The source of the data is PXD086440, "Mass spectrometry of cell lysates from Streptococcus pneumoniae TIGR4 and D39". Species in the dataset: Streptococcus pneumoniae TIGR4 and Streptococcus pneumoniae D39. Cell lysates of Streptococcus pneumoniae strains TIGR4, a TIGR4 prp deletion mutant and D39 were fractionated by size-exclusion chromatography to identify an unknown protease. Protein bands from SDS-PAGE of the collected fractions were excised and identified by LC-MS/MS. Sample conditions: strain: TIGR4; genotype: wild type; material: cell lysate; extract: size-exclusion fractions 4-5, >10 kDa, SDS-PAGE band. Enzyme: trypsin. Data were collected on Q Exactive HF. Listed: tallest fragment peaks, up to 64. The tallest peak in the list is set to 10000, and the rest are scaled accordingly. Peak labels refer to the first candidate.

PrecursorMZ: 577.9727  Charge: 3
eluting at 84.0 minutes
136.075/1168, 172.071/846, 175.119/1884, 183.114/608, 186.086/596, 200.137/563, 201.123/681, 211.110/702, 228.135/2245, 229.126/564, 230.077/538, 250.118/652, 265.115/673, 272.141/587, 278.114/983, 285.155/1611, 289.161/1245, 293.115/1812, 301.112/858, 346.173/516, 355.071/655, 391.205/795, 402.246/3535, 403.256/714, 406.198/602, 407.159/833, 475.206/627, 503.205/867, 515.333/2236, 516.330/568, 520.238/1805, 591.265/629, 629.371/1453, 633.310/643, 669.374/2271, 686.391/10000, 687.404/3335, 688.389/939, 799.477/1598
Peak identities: 175.119 y1 | 289.161 y2 | 402.246 y3 | 515.333 y4 | 629.371 y5 | 686.391 y6 | 799.477 y7 | 228.135 b2 | 391.205 b3 | 520.238 b4 | 272.141 y2-17 | 669.374 y6-17 | 211.110 b2-17 | 503.205 b4-17 | 200.137 a2 | 172.071 GN internal | 186.086 AN internal | 230.077 ND internal | 250.118 NY-28 internal | 278.114 NY internal | 285.155 LGN internal | 293.115 YE internal | 301.112 AND internal | 406.198 YEL internal | 136.075 Imm-Y
Top candidate: INYELANDLGNLLNR
Match confidence: 99%
Runners-up: none
Formula: C75H122N22O25
Monoisotopic mass: 1730.8951 Da
Error: +0.6 ppm
Share of listed intensity explained: 78%
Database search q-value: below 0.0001
Protein: Methionine--tRNA ligase (metG, P67580)
Taxon: Streptococcus pneumoniae
Neutral mass: 1730.896 Da